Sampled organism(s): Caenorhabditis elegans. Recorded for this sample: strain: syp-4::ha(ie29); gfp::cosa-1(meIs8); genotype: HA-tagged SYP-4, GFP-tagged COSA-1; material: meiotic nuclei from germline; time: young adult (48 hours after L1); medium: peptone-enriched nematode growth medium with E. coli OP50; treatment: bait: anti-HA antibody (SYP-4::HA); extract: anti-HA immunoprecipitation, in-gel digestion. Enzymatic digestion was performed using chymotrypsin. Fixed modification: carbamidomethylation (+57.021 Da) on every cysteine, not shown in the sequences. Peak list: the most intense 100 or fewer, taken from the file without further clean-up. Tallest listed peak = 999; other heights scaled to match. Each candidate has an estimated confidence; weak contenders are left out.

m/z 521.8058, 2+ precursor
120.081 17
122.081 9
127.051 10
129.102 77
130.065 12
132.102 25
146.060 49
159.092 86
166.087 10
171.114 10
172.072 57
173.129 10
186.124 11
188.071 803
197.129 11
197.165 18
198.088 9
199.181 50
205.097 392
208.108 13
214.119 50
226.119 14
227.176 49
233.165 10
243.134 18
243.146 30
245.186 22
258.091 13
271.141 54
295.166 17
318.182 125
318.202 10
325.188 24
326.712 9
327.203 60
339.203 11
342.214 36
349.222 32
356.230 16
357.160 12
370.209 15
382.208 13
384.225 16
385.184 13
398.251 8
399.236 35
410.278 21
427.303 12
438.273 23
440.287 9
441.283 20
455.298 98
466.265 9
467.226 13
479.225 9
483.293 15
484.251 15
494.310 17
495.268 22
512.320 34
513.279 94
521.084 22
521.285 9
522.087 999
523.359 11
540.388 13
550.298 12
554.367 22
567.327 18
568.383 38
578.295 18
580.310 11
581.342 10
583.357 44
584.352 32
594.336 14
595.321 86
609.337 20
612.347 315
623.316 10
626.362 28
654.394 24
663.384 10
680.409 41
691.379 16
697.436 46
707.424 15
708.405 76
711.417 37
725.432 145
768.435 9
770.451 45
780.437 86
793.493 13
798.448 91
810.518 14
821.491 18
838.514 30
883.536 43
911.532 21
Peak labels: 205.097 (y1 +W); 318.182 (y2 +I); 172.072 (b2 +GN); 271.141 (b3 +V); 399.236 (b4 +K); 513.279 (b5 +N); 612.347 (b6 +V); 725.432 (b7 +I); 838.514 (b8 +I); 382.208 (b4-NH3); 495.268 (b5-H2O); 594.336 (b6-H2O); 595.321 (b6-NH3); 707.424 (b7-H2O); 708.405 (b7-NH3); 821.491 (b8-NH3); 243.146 (a3); 584.352 (a6); 697.436 (a7); 810.518 (a8); 327.203 (int. NVI); 342.214 (int. NVK); 440.287 (int. NVII); 441.283 (int. VKNV); 455.298 (int. KNVI); 159.092 (W immonium)
Matches:
* GNVKNVIIW (confidence 99%)
Formula: C49H79N13O12
Calculated mass: 1041.5971 Da
Explained intensity: 36%
Bond coverage: 7 of 8
Protein: Malate dehydrogenase, cytoplasmic (mdh-1, Q9UAV5)
Protein positions: 177-185
Organism: Caenorhabditis elegans
Precursor neutral mass: 1041.597 Da
Specificity: one end was not made by the enzyme
Residues whose order the peaks leave open: G1-N2